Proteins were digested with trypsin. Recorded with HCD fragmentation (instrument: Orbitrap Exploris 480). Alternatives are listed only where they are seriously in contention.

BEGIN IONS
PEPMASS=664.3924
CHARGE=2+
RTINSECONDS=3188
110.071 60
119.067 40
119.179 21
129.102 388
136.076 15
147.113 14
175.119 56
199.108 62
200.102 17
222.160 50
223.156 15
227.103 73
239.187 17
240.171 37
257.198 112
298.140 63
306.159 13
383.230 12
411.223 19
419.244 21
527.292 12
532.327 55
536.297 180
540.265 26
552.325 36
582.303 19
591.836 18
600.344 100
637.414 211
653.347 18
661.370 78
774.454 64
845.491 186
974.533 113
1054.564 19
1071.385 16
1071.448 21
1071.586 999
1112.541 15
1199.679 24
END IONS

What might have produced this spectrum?
KKPEAIEILMR
Confidence: 99%

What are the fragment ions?
175.119 = y1 | 199.108 = int PE-CO | 227.103 = int PE | 239.187 = b2-H2O | 240.171 = b2-NH3 | 257.198 = b2 | 298.140 = int PEA | 306.159 = y2 | 411.223 = int PEAI | 419.244 = y3 | 527.292 = y9-H2O++ | 532.327 = y4 | 536.297 = y9++ | 540.265 = int PEAIE | 591.836 = y10-NH3++ | 600.344 = y10++ | 653.347 = int PEAIEI | 661.370 = y5 | 774.454 = y6 | 845.491 = y7 | 974.533 = y8 | 1054.564 = y9-NH3 | 1071.586 = y9 | 1199.679 = y10

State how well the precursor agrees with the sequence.
m/z calculated: 664.3919. Resulting error: +0.7 ppm.

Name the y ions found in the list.
y1, y2, y3, y4, y5, y6, y7, y8, y9 and y10.

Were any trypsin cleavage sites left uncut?
1: after K1.

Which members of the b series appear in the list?
b2.